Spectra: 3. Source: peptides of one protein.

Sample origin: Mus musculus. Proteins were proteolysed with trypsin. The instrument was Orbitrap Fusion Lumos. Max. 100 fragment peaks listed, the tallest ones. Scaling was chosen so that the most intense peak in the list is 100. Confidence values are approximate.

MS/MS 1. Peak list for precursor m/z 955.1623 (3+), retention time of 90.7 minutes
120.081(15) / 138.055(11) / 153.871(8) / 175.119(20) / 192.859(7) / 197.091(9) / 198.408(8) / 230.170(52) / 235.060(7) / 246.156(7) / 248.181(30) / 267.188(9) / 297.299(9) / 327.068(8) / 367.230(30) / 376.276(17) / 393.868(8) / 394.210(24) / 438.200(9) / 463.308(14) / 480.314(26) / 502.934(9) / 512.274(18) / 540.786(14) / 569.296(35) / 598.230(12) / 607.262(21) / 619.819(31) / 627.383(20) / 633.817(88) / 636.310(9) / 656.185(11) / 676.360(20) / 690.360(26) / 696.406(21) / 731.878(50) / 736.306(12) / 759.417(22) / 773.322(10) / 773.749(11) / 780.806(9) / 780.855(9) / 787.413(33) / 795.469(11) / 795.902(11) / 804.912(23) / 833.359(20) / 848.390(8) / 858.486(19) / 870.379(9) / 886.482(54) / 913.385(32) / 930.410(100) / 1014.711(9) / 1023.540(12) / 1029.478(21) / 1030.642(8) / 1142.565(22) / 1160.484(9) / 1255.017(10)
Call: [TMT6plex]-HIFC[Carbamidomethyl]VHGGEITQLLVPPENC[Carbamidomethyl]SAR
Confidence in the match: 99%
Annotation: 930.410 [y8] | 633.817 [b9 2+] | 886.482 [b5] | 230.170 [whole tag] | 731.878 [b11-H2O 2+] | 569.296 [b8 2+] | 787.413 [b4] | 913.385 [y8-NH3] | 619.819 [y11-NH3 2+] | 367.230 [b1] | 480.314 [b2] | 690.360 [b10 2+] | 394.210 [b4 2+] | 804.912 [b12 2+] | 1142.565 [y10] | 759.417 [a4] | 1029.478 [y9] | 607.262 [y5] | 833.359 [y7] | 627.383 [b3] | 175.119 [y1] | 858.486 [a5] | 512.274 [b6 2+] | 120.081 [immonium F] | 540.786 [b7 2+] | 1023.540 [b6] | 598.230 [internal PPENC[Carbamidomethyl]] | 736.306 [y6] | 795.902 [b12-H2O 2+] | 438.200 [internal PPEN] | 246.156 [y2]

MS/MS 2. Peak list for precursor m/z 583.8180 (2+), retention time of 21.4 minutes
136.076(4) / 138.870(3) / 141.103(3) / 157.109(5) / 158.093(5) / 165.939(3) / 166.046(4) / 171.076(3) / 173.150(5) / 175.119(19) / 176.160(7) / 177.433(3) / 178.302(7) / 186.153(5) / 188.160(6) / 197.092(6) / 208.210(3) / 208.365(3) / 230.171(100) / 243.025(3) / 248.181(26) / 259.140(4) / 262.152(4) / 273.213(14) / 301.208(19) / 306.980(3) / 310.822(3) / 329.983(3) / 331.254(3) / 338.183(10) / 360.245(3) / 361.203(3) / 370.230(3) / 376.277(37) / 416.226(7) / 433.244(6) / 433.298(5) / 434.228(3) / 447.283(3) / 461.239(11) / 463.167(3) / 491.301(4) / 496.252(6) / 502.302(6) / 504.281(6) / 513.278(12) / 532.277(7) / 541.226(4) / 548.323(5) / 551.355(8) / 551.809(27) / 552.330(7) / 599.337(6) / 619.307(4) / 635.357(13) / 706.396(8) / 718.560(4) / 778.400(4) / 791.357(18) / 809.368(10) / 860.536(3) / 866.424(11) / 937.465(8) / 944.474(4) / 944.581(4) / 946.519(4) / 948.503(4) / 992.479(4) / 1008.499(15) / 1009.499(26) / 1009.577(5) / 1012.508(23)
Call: [TMT6plex]-AC[Carbamidomethyl]ASGDK[TMT6plex]
Confidence in the match: 99%
Annotation: 230.171 [whole tag] | 376.277 [y1] | 301.208 [b1] | 791.357 [b6] | 273.213 [a1] | 635.357 [y4] | 461.239 [b2] | 866.424 [y6] | 706.396 [y5] | 532.277 [b3] | 433.244 [a2] | 504.281 [a3] | 548.323 [y3] | 491.301 [y2] | 619.307 [b4]

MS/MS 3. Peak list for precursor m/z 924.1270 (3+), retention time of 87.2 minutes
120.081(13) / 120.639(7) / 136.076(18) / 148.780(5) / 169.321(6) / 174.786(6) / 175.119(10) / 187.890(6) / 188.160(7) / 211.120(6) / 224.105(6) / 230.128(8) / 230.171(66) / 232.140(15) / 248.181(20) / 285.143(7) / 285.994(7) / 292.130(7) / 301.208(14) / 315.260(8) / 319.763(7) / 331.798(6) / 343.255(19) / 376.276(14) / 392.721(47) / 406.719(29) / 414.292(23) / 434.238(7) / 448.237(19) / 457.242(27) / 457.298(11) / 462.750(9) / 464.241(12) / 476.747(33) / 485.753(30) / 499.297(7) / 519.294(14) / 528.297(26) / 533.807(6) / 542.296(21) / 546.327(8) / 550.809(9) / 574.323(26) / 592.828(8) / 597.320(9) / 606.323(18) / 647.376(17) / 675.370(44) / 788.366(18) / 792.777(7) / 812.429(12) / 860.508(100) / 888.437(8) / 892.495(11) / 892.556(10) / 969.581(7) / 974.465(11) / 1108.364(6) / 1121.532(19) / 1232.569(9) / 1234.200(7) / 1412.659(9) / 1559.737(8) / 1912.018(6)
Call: [TMT6plex]-LAC[Carbamidomethyl]THTGIQFYQFSVGNQQEGR
Confidence in the match: 99%
Annotation: 230.171 [whole tag] | 675.370 [b4] | 476.747 [b7-H2O 2+] | 485.753 [b7 2+] | 406.719 [b5 2+] | 457.242 [b6 2+] | 574.323 [b3] | 414.292 [b2] | 542.296 [b8 2+] | 343.255 [b1] | 1121.532 [y10] | 448.237 [b6-H2O 2+] | 788.366 [y7] | 136.076 [immonium Y] | 606.323 [b9 2+] | 647.376 [a4] | 232.140 [y2] | 120.081 [immonium F] | 812.429 [b5] | 974.465 [y9] | 175.119 [y1] | 1232.569 [y11-NH3] | 1412.659 [y12] | 597.320 [b9-H2O 2+] | 546.327 [a3] | 1559.737 [y13] | 315.260 [a1] | 292.130 [internal YQ]

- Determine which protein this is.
  WD repeat-containing protein 7 (Wdr7, Q920I9).

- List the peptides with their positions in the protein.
  ACASGDK (73-79), LACTHTGIQFYQFSVGNQQEGR (107-128), HIFCVHGGEITQLLVPPENCSAR (506-528).

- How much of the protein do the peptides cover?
  Coverage 3% (52/1489 residues).